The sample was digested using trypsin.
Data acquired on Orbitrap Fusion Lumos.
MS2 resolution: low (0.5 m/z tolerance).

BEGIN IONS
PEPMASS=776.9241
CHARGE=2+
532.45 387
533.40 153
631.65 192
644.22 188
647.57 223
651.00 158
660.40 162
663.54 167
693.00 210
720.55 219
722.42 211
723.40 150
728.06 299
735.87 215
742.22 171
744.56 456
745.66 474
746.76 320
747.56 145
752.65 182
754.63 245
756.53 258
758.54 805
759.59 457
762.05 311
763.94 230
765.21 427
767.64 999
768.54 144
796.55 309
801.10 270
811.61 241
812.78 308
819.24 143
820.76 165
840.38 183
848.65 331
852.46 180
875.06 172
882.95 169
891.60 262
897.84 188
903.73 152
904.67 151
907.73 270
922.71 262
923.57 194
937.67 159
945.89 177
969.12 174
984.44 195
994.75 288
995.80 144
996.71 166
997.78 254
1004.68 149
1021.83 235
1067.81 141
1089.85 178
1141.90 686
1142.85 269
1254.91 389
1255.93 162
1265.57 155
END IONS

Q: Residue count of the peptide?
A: Peptide length = 13 residues.

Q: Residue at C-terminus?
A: R (arginine).

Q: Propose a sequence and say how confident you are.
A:
* NALLFSYLVDEIR: 99%

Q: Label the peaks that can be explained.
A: 767.64 -> precursor-18^2 | 1141.90 -> y9 | 744.56 -> y6 | 1254.91 -> y10 | 532.45 -> y4 | 994.75 -> y8 | 907.73 -> y7 | 1142.85 -> y9+i | 922.71 -> b8 | 1021.83 -> b9 | 923.57 -> b8+i | 631.65 -> y5 | 1255.93 -> y10+i | 533.40 -> y4+i | 995.80 -> y8+i

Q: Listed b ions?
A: b8 and b9.